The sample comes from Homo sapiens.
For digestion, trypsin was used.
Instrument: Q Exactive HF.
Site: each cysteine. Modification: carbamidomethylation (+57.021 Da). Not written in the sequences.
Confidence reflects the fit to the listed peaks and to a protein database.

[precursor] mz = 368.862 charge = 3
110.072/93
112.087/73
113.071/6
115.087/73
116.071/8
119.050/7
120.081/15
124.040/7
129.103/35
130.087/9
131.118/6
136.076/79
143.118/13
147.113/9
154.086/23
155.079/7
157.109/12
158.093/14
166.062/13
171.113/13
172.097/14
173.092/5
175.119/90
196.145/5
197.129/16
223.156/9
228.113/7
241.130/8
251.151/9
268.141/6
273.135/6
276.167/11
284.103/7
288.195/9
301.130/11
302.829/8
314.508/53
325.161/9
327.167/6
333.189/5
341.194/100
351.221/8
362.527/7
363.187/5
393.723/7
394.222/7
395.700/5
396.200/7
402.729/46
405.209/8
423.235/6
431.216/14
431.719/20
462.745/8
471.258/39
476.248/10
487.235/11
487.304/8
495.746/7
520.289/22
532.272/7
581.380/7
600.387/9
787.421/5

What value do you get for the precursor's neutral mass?
Applying (m/z − 1.00728) × 3 yields 1103.564 Da.

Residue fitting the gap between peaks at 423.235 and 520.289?
Difference 97.054, in line with proline (P) (residue mass 97.053).

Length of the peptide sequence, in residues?
It contains 8 residues.

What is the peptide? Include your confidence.
* YHQRPTFR (very strong)

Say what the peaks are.
175.12 (y1), 423.24 (y3), 520.29 (y4), 402.73 (y6 2+), 471.26 (y7 2+), 314.51 (y7 3+), 301.13 (b2), 157.11 (y1-H2O), 158.09 (y1-NH3), 787.42 (y6-NH3), 393.72 (y6-H2O 2+), 462.75 (y7-NH3 2+), 273.14 (a2), 363.19 (precursor-NH3 3+), 110.07 (immonium H), 112.09 (immonium R-NH3), 120.08 (immonium F), 136.08 (immonium Y)